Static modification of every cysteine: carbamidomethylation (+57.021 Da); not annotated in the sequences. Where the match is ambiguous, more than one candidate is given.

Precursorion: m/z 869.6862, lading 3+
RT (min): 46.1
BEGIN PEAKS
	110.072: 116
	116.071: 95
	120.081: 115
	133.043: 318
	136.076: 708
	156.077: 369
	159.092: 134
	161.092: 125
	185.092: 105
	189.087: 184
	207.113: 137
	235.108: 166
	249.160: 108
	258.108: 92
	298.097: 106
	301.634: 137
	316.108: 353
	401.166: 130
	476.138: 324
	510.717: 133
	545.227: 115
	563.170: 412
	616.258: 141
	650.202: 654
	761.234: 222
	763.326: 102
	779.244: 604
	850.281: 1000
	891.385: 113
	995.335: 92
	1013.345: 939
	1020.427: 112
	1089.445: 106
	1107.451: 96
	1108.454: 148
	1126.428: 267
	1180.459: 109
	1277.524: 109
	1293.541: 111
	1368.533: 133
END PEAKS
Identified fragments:
* 156.08 = y_1 +H
* 316.11 = y_2 +C
* 476.14 = y_3 +C
* 563.17 = y_4 +S
* 650.20 = y_5 +S
* 779.24 = y_6 +E
* 850.28 = y_7 +A
* 1013.35 = y_8 +Y
* 1126.43 = y_9 +L
* 189.09 = b_2 +ST
* 1368.53 = b_12
* 298.10 = y_2-H2O
* 761.23 = y_6-H2O
* 995.34 = y_8-H2O
* 161.09 = a_2
* 185.09 = int(PS)
* 207.11 = int(YA-CO)
* 235.11 = int(YA)
* 258.11 = int(QE)
* 401.17 = int(PSSE)
* 616.26 = int(PSSETN)
* 110.07 = imm. H
* 120.08 = imm. F
* 133.04 = imm. C(cam)
* 136.08 = imm. Y
Proposed sequence: STPSSETNFQECLLYAESSCCH
Estimated probability: 99%
PTMs: only the fixed ones; Monoisotopic mass: 2606.0360 Da; Mass error: +0.3 ppm; Explained intensity: 82%; Backbone bonds with an ion: 11 of 21; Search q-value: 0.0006; Cleavage: one end was not made by the enzyme; Order not shown by the fragments: S1-T2, P3-C12

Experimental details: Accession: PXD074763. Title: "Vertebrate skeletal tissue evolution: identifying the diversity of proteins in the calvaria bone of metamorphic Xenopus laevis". Species sampled: Xenopus laevis. enzyme=trypsin. Instrument: Q Exactive HF-X (fragmentation by HCD).